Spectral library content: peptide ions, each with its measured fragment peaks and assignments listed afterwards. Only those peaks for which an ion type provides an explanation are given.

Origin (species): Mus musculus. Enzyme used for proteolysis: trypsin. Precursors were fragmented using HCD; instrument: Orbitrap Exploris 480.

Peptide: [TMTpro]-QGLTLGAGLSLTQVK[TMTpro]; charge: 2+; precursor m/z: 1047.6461
305.215 288 cleaved tag
405.279 121 a1
433.274 498 b1
451.321 999 y1
490.296 295 b2
550.390 466 y2
575.386 223 a3
603.381 519 b3
660.439 55 y3-H2O
661.422 87 y3-NH3
678.450 197 y3
686.418 106 b4-H2O
704.429 539 b4
779.498 360 y4
789.518 78 a5
799.504 147 b5-H2O
817.513 342 b5
874.534 311 b6
892.583 113 y5
917.577 62 a7
945.572 311 b7
979.614 246 y6
1002.593 261 b8
1038.640 48 precursor-H2O++
1087.678 57 a9
1092.698 55 y7
1115.681 193 b9
1149.721 235 y8
1184.701 91 b10-H2O
1202.712 163 b10
1220.757 45 y9
1277.780 249 y10
1297.783 85 b11-H2O
1315.794 63 b11
1390.859 57 y11
1416.841 105 b12
1491.909 89 y12
1526.884 26 b13-H2O
1544.901 75 b13
1643.965 50 b14
Confidence in the match: firm, 99%

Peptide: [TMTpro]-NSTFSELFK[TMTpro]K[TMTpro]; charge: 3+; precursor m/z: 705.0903
120.081 306 imm F
305.214 678 cleaved tag
391.263 88 a1
419.258 443 b1
451.320 999 y1
478.296 94 a2
506.290 263 b2
572.392 104 y4++
579.344 89 a3
589.328 94 b3-H2O
607.339 286 b3
726.412 106 a4
754.408 245 b4
831.974 111 b9++
841.439 192 b5
883.623 217 y2
942.487 90 a6
952.471 112 b6-H2O
970.482 633 b6
1030.693 189 y3
1083.566 474 b7
1143.777 102 y4
1230.634 250 b8
1359.852 90 y6
Confidence in the match: firm, 99%